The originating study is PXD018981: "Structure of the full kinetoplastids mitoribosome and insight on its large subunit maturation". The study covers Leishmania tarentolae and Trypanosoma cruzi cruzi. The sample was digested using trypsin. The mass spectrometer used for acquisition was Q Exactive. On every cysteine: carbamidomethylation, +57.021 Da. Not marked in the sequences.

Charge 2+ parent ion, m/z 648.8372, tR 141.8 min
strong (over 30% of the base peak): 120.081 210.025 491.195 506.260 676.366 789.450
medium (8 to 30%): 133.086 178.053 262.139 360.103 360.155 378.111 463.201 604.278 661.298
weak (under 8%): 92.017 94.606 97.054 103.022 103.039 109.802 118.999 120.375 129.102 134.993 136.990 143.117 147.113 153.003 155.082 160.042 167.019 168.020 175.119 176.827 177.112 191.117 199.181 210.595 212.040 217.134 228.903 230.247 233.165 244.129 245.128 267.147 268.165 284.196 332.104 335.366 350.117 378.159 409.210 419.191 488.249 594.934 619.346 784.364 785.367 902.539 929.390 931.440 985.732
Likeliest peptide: CSFILGIPFDK
Estimated confidence: 99%
Modifications: only the fixed ones
Formula: C61H93N13O16S
Monoisotopic mass: 1295.6584 Da
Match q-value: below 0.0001
Protein: Uncharacterized protein (LtaPh_3032500, A0A640KPI4)
Observed mass: 1295.660 Da
Residues whose order the peaks leave open: C1-F3
Annotated peaks: {"Imm-F": 120.081, "y1-H2O": 129.102, "y1": 147.113, "internal-PF-CO": 217.134, "y2-H2O": 244.129, "internal-PF": 245.128, "y2": 262.139, "internal-GIP": 268.165, "internal-ILG": 284.196, "internal-PFD": 360.155, "y3": 409.210, "y4-H2O": 488.249, "y4": 506.260, "y5": 619.346, "y6": 676.366, "y7": 789.450, "y8": 902.539}